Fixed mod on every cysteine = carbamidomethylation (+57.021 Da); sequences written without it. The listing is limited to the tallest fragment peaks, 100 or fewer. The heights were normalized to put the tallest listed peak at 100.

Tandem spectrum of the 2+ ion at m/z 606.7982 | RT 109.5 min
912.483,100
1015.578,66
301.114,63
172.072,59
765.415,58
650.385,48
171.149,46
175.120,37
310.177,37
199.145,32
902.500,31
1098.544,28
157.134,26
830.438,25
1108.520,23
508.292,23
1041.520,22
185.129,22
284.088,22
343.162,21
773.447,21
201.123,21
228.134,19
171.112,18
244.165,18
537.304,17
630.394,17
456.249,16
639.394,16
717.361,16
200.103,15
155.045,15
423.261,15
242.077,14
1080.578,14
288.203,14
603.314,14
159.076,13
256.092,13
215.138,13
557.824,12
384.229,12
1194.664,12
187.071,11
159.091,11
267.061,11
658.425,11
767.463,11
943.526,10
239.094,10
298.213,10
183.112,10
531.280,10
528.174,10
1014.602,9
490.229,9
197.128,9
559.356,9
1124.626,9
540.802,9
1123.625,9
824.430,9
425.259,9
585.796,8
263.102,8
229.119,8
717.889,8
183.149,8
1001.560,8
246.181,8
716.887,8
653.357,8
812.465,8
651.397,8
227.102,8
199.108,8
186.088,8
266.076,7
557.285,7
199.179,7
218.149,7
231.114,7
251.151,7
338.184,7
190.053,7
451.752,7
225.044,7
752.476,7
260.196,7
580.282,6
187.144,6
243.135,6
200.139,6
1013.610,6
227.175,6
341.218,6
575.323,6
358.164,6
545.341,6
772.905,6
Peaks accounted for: 310.177: y2 | 423.261: y3 | 537.304: y4 | 650.385: y5 | 765.415: y6 | 912.483: y7 | 1041.520: y8 | 1098.544: y9 | 172.072: b2 | 301.114: b3 | 155.045: b2-NH3 | 284.088: b3-NH3 | 341.218: int LNL | 343.162: int DLN | 490.229: int FDLN
Proposed sequence: NGEFDLNLYK, near certain, 99%
PTMs: none; Monoisotopic mass: 1211.5823 Da; Error: -0.3 ppm; Intensity explained: 32%; Backbone bonds with an ion: 8 of 9; Protein match: Uncharacterized lipoprotein aq_1262 (aq_1262, O67301); Location: 217-226; Observed mass: 1211.582 Da

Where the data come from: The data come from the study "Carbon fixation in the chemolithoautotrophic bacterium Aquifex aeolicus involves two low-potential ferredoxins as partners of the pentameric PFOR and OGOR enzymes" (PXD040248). Sample origin: Aquifex aeolicus. Recorded for this sample: strain: VF5; material: cells; medium: SME mineral medium with thiosulfate under H2/CO2; time: late exponential phase; extract: total protein extract (5% SDS), S-Trap digestion. The enzyme used for digestion was trypsin. MS instrument: Q Exactive | fragmentation: HCD.